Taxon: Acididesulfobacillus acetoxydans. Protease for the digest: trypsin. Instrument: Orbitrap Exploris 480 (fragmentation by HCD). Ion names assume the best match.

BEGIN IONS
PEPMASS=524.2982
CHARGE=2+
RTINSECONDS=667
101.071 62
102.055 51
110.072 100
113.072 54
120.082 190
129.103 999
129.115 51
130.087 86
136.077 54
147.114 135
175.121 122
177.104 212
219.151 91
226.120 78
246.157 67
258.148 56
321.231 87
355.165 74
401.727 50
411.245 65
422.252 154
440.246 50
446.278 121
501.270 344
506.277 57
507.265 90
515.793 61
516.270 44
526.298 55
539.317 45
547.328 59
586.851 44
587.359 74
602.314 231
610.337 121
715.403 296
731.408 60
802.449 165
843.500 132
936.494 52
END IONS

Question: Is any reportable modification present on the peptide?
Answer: None to report.

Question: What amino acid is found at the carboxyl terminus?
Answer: Lysine, i.e. K.

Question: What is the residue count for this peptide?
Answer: 9 amino acid residues.

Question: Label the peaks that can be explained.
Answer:
147.11 y1 +K
501.27 y4 +PQE
602.31 y5 +T
715.40 y6 +L
843.50 y7 +K
422.25 y7²⁺
446.28 b4
547.33 b5 +T
129.10 y1-H2O
130.09 y1-NH3
258.15 y2-H2O
177.10 a2
226.12 int PQ
355.17 int PQE
101.07 Imm-Q
102.06 Imm-E
120.08 Imm-F

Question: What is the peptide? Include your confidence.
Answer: GFKLTPQEK - confident

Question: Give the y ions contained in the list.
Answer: y1, y4, y5, y6 and y7.

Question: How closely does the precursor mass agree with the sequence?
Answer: The expected m/z is 524.2953, making the error +5.5 ppm.

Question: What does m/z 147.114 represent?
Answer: m/z 147.114 represents y1, namely the last residue (K), charge 1+.

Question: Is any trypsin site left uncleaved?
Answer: 1, C-terminal to K3.